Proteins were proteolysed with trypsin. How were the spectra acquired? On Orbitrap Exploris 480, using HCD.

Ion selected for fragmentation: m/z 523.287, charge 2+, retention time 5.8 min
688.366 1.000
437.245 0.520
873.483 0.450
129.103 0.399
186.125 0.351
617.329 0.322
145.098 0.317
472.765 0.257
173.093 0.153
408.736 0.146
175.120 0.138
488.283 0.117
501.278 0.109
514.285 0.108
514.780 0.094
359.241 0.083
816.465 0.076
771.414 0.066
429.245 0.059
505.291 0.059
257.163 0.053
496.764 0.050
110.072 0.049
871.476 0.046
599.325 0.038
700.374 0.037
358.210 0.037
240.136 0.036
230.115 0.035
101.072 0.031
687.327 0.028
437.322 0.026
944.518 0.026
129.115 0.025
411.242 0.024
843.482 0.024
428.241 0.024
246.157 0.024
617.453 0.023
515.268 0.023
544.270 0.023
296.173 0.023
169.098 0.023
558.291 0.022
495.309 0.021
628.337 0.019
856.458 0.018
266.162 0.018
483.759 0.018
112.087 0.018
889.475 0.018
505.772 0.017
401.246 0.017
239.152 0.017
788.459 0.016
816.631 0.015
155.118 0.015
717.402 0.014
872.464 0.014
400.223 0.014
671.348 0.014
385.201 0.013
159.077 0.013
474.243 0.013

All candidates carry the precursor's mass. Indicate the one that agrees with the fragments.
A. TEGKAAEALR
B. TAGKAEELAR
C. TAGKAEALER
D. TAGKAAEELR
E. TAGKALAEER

Answer: B (TAGKAEELAR).

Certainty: 0.99
Marked peaks: y1 (175.12) | y2 (246.16) | y3 (359.24) | y4 (488.28) | y5 (617.33) | y6 (688.37) | y7 (816.47) | y7^2 (408.74) | y8 (873.48) | y8^2 (437.25) | y9 (944.52) | y9^2 (472.77) | b2 (173.09) | b3 (230.12) | b4 (358.21) | b5 (429.25) | b6 (558.29) | b7 (687.33) | y5-18 (599.33) | y7-17^2 (400.22) | y8-17 (856.46) | y8-18^2 (428.24) | b5-18 (411.24) | a2 (145.10) | parent-18^2 (514.29) | parent-17^2 (514.78) | int GK (186.13) | int AGK (257.16) | imm(R-17) (112.09) | imm(R) (129.12)